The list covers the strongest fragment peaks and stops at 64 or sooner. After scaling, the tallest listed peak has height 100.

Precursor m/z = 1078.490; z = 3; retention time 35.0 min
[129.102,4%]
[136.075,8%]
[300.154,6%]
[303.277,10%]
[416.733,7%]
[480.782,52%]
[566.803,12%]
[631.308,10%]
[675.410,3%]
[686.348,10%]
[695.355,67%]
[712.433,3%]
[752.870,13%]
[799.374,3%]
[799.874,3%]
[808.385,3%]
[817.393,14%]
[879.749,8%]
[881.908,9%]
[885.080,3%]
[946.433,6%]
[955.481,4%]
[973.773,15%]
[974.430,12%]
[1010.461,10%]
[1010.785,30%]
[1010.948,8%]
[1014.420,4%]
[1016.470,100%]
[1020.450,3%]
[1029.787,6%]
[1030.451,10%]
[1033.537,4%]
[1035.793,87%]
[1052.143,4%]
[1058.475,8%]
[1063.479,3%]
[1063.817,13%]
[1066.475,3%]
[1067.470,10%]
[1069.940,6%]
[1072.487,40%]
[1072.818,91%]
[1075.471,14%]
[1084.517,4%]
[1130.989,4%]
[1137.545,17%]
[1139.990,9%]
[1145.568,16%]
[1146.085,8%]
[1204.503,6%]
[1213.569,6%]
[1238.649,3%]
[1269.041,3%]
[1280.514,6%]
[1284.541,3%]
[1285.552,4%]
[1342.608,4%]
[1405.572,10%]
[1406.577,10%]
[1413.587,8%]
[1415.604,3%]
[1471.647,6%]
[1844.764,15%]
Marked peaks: 675.410 -> y(6) | 480.782 -> y(8)^2+ | 566.803 -> y(10)^2+ | 695.355 -> y(12)^2+ | 752.870 -> y(13)^2+ | 817.393 -> y(14)^2+ | 881.908 -> y(15)^2+ | 946.433 -> y(16)^2+ | 1010.948 -> y(17)^2+ | 1075.471 -> y(18)^2+ | 1139.990 -> y(19)^2+ | 1204.503 -> y(20)^2+ | 1269.041 -> y(21)^2+ | 1016.470 -> y(25)^3+ | 300.154 -> b(3) | 955.481 -> b(8) | 1084.517 -> b(9) | 1213.569 -> b(10) | 1342.608 -> b(11) | 1471.647 -> b(12) | 1844.764 -> b(15) | 129.102 -> y(1)-18 | 686.348 -> y(12)-18^2+ | 808.385 -> y(14)-18^2+ | 1066.475 -> y(18)-18^2+ | 1130.989 -> y(19)-18^2+ | 1072.487 -> parent-18^3+ | 1072.818 -> parent-17^3+
First choice: ADLLQREEEEEEEEDQEGDRETTIRGK - 0.99
Calculated monoisotopic mass: 3232.4604 Da | Explained intensity: 58% | Protein match: Periodic tryptophan protein 2 homolog (PWP2, Q15269) | Location: 234-260 | Observed mass: 3232.448 Da | Residues whose order the peaks leave open: A1-D2, L4-R6, Q16-E17, G18-D19, R20-E21, T22-K27

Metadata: Taxonomy: Homo sapiens. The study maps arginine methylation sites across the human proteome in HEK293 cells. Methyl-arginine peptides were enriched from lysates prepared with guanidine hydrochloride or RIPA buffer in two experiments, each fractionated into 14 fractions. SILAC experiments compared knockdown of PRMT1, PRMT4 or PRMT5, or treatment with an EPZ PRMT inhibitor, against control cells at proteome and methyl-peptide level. Conditions of this sample: strain: HEK293; material: cells; extract: total proteome; method: SILAC labelling; fraction: 05. Protease used: trypsin. MS/MS fragmentation: HCD.